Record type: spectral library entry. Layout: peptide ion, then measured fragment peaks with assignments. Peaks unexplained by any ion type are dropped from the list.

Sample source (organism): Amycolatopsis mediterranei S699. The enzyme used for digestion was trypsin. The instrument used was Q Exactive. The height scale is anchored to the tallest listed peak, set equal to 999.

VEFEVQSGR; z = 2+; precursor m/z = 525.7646
84.045 65 imm(E-H2O)
101.071 40 imm(Q)
102.055 117 imm(E)
120.081 216 imm(F)
158.092 14 y1-NH3
175.119 112 y1
201.123 646 a2
228.134 31 int(VQ)
229.118 572 b2
232.141 30 y2
249.123 161 int(EF-CO)
259.107 15 int(EF-H2O)
277.118 206 int(EF)
319.172 157 y3
376.185 86 b3
388.150 34 int(EFE-H2O)
406.161 12 int(EFE)
411.707 13 y7++
429.218 35 y4-H2O
430.202 58 y4-NH3
447.230 290 y4
487.213 12 b4-H2O
505.228 31 b4
529.271 13 y5-NH3
546.298 474 y5
657.325 28 y6-H2O
675.341 338 y6
804.397 12 y7-H2O
805.382 24 y7-NH3
822.409 999 y7
933.434 32 y8-H2O
951.453 143 y8
Match confidence: very strong